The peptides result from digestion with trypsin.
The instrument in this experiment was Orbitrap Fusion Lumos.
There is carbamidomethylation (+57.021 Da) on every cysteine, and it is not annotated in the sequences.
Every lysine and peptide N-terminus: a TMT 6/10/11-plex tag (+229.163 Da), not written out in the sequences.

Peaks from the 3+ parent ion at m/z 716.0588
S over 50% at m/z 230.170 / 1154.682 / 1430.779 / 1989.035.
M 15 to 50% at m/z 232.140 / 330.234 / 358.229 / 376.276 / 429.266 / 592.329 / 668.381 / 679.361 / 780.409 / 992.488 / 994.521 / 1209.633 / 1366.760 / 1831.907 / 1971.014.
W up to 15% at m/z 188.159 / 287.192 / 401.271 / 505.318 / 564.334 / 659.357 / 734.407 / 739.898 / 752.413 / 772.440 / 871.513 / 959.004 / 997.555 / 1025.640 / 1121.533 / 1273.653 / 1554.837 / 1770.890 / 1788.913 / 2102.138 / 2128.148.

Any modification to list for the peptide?
No, none.

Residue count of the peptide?
13 amino acid residues.

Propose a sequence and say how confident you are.
GAAYSTPDEKYEK - confident, 99%

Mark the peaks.
m/z 230.170: cleaved tag
m/z 287.192: b1
m/z 330.234: a2
m/z 358.229: b2
m/z 376.276: y1
m/z 401.271: a3
m/z 429.266: b3
m/z 505.318: y2
m/z 564.334: a4
m/z 592.329: b4
m/z 668.381: y3
m/z 679.361: b5
m/z 734.407: y8++
m/z 739.898: b10++
m/z 752.413: a6
m/z 780.409: b6
m/z 992.488: b8
m/z 1025.640: y4
m/z 1121.533: b9
m/z 1154.682: y5
m/z 1366.760: y7
m/z 1554.837: y9
m/z 1770.890: b12

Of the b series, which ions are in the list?
b1, b2, b3, b4, b5, b6, b8, b9, b10 and b12.

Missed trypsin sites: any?
1 left uncut: after K10.

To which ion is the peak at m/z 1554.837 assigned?
The signal at m/z 1554.837 is annotated y9: the last 9 residues (STPDEKYEK), charge 1+.